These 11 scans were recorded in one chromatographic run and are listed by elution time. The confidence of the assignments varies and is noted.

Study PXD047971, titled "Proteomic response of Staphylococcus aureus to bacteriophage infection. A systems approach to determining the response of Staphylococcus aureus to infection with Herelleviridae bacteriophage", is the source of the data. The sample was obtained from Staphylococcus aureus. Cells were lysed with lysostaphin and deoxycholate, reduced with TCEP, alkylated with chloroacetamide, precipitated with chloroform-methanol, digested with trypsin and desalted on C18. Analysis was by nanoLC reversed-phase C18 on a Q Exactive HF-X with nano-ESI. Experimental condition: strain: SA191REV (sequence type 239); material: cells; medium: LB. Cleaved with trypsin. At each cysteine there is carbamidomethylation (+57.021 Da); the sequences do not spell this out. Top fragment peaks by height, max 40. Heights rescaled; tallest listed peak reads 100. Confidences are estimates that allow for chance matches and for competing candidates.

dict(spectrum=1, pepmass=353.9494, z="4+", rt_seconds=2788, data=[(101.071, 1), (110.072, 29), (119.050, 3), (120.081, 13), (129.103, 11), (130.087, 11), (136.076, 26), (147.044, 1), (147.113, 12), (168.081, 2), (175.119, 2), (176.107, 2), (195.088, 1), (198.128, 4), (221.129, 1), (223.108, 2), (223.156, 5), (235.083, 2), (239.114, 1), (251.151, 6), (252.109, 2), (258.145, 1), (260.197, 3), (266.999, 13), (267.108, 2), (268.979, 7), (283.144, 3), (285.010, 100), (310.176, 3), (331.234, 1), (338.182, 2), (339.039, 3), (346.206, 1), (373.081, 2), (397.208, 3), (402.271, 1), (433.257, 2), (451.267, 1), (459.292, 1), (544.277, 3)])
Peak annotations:
147.113 → y1
260.197 → y2
331.234 → y3
402.271 → y4
252.109 → b2
129.103 → y1-H2O
130.087 → y1-NH3
235.083 → b2-NH3
110.072 → immonium H
First choice: NHSATHLLHAALK (prob. 90%)
PTMs: none | Error: +0.0 ppm

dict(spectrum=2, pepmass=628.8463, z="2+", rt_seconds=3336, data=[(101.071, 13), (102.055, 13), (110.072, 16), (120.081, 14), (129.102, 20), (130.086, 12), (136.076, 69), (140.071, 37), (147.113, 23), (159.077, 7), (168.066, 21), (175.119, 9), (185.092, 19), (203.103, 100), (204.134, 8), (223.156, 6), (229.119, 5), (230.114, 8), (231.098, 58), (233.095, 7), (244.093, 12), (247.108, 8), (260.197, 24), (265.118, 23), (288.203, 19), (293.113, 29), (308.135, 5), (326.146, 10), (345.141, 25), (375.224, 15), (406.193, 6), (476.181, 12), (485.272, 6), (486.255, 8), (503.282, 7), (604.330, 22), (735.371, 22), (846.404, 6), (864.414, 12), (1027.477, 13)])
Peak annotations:
147.113 → y1
204.134 → y2
406.193 → y4
604.330 → y6
326.146 → b3
129.102 → y1-H2O
130.086 → y1-NH3
308.135 → b3-H2O
110.072 → immonium H
First choice: TSHITIVVSDGK (prob. 90%)
PTMs: none | Error: +0.7 ppm
Further peaks fit a co-eluting peptide: TEYEMTQDLK (2+), giving b2 231.098, y2 260.197, y3 375.224, y4 503.282, y6 735.371, y7 864.414, y8 1027.477

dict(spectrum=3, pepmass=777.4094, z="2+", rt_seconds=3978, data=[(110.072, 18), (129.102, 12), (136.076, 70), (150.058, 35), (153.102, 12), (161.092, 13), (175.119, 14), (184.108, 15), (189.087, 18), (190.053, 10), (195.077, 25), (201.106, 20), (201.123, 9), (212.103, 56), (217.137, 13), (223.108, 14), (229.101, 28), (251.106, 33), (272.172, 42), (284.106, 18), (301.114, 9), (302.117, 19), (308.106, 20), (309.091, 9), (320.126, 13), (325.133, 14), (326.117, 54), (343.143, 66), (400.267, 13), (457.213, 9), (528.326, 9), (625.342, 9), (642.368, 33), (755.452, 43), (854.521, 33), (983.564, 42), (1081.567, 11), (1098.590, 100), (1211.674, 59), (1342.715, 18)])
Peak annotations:
175.119 → y1
272.172 → y2
400.267 → y3
528.326 → y4
642.368 → y5
755.452 → y6
854.521 → y7
983.564 → y8
1098.590 → y9
1211.674 → y10
1342.715 → y11
212.103 → b2
343.143 → b3
625.342 → y5-NH3
1081.567 → y9-NH3
195.077 → b2-NH3
325.133 → b3-H2O
326.117 → b3-NH3
184.108 → a2
201.106 → internal-PM-CO
229.101 → internal-PM
457.213 → internal-PMID
First choice: NPMIDEVINQKPR (prob. 99%)
PTMs: none | Error: +0.7 ppm

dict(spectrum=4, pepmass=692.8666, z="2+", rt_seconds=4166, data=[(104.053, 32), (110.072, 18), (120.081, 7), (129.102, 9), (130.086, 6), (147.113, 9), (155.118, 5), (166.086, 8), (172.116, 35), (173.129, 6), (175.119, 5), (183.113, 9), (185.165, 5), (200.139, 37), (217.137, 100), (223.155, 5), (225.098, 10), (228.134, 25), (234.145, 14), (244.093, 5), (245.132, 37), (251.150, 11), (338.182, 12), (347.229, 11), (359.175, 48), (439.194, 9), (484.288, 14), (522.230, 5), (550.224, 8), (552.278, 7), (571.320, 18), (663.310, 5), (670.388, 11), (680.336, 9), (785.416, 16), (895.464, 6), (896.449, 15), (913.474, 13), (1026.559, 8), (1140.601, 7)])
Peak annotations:
147.113 → y1
234.145 → y2
347.229 → y3
484.288 → y4
571.320 → y5
670.388 → y6
785.416 → y7
913.474 → y8
1026.559 → y9
1140.601 → y10
245.132 → b2
359.175 → b3
129.102 → y1-H2O
130.086 → y1-NH3
895.464 → y8-H2O
896.449 → y8-NH3
217.137 → a2
200.139 → internal-LN-CO
223.155 → internal-HL-CO
225.098 → internal-SH
228.134 → internal-LN
244.093 → internal-QD
251.150 → internal-HL
338.182 → internal-SHL
439.194 → internal-DVSH
104.053 → immonium M
110.072 → immonium H
First choice: MLNIQDVSHLSK (prob. 99%)
PTMs: none | Error: +0.4 ppm

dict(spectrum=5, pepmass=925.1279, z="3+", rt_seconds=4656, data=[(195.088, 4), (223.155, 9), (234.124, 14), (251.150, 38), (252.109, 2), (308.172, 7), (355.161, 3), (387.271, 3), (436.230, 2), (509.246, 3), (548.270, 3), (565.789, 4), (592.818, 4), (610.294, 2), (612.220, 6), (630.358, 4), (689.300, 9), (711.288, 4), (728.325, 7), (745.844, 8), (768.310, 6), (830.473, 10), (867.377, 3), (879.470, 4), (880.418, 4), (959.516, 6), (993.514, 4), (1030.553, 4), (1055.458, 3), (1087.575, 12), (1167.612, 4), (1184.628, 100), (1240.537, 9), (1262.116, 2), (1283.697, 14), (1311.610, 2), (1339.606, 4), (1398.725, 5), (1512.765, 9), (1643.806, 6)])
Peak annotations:
387.271 → y3
630.358 → y5
830.473 → y7
959.516 → y8
1030.553 → y9
1087.575 → y10
1184.628 → y11
592.818 → y11^2+
1283.697 → y12
1398.725 → y13
1512.765 → y14
1643.806 → y15
1262.116 → y25^2+
251.150 → b2
308.172 → b3
436.230 → b4
610.294 → b6
879.470 → b9
993.514 → b11
565.789 → b12^2+
745.844 → b15^2+
223.155 → a2
195.088 → internal-HG
252.109 → internal-GGH
355.161 → internal-PGAE
First choice: LHGQSSIGVGGHMNDVPGAESINEVLR (prob. 99%)
PTMs: none | Error: +0.2 ppm

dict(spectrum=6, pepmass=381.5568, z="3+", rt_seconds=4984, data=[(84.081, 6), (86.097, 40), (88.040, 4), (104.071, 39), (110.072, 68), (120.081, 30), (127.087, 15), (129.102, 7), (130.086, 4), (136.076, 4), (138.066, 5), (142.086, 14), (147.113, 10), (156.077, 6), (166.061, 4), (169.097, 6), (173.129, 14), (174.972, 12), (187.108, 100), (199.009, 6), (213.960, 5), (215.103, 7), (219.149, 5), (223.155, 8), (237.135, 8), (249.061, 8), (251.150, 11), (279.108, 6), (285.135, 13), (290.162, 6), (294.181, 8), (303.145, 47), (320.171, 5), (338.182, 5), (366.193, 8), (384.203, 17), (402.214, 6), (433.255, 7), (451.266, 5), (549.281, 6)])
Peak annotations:
147.113 → y1
294.181 → y2
290.162 → y5^2+
251.150 → b2
338.182 → b3
451.266 → b4
129.102 → y1-H2O
130.086 → y1-NH3
320.171 → b3-H2O
433.255 → b4-H2O
223.155 → a2
84.081 → immonium K-NH3
86.097 → immonium L/I
88.040 → immonium D
110.072 → immonium H
120.081 → immonium F
First choice: HISLIADVFK (prob. 99%)
PTMs: none | Error: -0.9 ppm

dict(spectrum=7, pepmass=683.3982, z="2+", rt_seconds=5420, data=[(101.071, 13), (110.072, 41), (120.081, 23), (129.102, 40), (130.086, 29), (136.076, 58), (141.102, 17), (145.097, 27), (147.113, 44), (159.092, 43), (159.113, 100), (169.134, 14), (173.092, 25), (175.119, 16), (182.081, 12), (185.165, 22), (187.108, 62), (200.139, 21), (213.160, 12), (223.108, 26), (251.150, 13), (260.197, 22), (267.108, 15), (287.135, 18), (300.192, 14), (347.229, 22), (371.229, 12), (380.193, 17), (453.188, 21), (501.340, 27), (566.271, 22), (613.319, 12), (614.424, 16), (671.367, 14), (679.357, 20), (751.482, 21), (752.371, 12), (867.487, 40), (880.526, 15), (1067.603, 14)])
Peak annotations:
147.113 → y1
260.197 → y2
501.340 → y4
614.424 → y5
751.482 → y6
880.526 → y7
187.108 → b2
300.192 → b3
752.371 → b6
129.102 → y1-H2O
130.086 → y1-NH3
371.229 → y3-NH3
159.113 → a2
185.165 → internal-VL-CO
213.160 → internal-VL
251.150 → internal-HI
267.108 → internal-EH
380.193 → internal-EHI
453.188 → internal-WEH
566.271 → internal-LWEH
101.071 → immonium Q
110.072 → immonium H
159.092 → immonium W
First choice: SVLWEHIIQLK (prob. 99%)
PTMs: none | Error: +0.2 ppm

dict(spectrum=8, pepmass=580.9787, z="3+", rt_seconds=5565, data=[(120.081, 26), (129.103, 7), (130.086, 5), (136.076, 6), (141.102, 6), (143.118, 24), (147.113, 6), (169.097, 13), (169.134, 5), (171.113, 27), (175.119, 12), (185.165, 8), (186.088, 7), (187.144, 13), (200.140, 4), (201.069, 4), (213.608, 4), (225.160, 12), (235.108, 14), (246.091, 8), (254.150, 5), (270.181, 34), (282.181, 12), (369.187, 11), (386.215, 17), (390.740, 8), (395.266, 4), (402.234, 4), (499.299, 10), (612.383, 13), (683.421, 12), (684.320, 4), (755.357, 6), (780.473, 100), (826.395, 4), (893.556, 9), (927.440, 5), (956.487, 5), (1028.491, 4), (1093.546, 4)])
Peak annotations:
147.113 → y1
246.091 → b2
129.103 → y1-H2O
130.086 → y1-NH3
200.140 → y2-H2O
First choice: MNIGQVLELHLGM(ox)AAK (prob. 60%) / other (prob. 40%)
Further peaks fit a co-eluting peptide: GLVLPAIIPNR (2+), giving b2 171.113, y1 175.119, b3 270.181, y3 386.215, y4 499.299, y5 612.383, y6 683.421, y7 780.473, y8 893.556

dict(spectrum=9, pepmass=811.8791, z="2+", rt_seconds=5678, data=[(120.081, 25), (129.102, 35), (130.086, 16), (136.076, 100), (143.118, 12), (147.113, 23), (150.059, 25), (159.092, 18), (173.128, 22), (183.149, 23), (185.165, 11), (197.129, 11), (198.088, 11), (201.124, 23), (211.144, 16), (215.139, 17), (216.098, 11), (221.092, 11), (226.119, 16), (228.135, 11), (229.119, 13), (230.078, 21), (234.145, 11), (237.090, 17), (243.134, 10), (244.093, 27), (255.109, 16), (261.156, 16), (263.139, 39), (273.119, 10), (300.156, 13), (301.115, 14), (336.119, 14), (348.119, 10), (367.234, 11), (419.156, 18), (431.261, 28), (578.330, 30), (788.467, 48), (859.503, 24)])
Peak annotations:
147.113 → y1
234.145 → y2
129.102 → y1-H2O
130.086 → y1-NH3
120.081 → immonium F
159.092 → immonium W
First choice: DTLHFEMLWDTSK (prob. 60%) / other (prob. 40%)
Further peaks fit a co-eluting peptide: YGDGAADIAPIFGLNK (2+), giving b2 221.092, y2 261.156, b3 336.119, y4 431.261, y5 578.330, y7 788.467, y8 859.503

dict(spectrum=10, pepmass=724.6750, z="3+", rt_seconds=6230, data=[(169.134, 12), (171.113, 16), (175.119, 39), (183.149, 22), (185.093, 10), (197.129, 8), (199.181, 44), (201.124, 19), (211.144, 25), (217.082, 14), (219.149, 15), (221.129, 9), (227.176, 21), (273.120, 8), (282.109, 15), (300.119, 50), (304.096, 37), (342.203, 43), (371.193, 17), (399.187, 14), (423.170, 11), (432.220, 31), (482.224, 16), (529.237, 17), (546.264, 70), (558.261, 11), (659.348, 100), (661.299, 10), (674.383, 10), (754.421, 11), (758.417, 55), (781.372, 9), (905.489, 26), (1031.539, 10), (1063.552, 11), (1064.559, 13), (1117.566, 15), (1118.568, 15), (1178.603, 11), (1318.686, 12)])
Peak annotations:
175.119 → y1
432.220 → y4
546.264 → y5
659.348 → y6
758.417 → y7
905.489 → y8
1063.552 → y10
304.096 → b3
661.299 → b6
529.237 → y5-NH3
183.149 → internal-PL-CO
211.144 → internal-PL
217.082 → internal-TD
558.261 → internal-PLMTD
1064.559 → y10 isotope
First choice: MGDFPLMTDTGTFVINGAER (prob. 90%)
PTMs: none | Error: +0.2 ppm

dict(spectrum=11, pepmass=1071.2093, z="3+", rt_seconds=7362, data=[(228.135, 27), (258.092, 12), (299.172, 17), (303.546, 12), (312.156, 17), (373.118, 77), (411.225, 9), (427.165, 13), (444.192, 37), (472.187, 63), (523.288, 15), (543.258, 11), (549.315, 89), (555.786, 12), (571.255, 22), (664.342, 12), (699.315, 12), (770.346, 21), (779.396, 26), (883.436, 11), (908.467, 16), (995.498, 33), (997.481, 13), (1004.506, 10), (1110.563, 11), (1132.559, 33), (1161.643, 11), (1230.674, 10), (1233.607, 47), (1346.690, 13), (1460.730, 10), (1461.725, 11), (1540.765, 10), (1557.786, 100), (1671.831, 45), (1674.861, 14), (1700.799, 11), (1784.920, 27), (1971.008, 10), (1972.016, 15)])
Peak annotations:
549.315 → y5
664.342 → y6
908.467 → y8
995.498 → y9
1132.559 → y10
1233.607 → y11
1346.690 → y12
1460.730 → y13
1557.786 → y14
779.396 → y14^2+
1671.831 → y15
1784.920 → y16
1971.008 → y18
258.092 → b2
373.118 → b3
472.187 → b4
571.255 → b5
699.315 → b6
770.346 → b7
883.436 → b8
997.481 → b9
1110.563 → b10
444.192 → a4
543.258 → a5
228.135 → internal-VQ
299.172 → internal-VQA
312.156 → internal-PDV
411.225 → internal-PDVV
1461.725 → y13 isotope
1972.016 → y18 isotope
First choice: CPDVVQALNLMSVINPNITHSMIDGAVFR (prob. 98%)
PTMs: only the fixed ones | Error: +2.3 ppm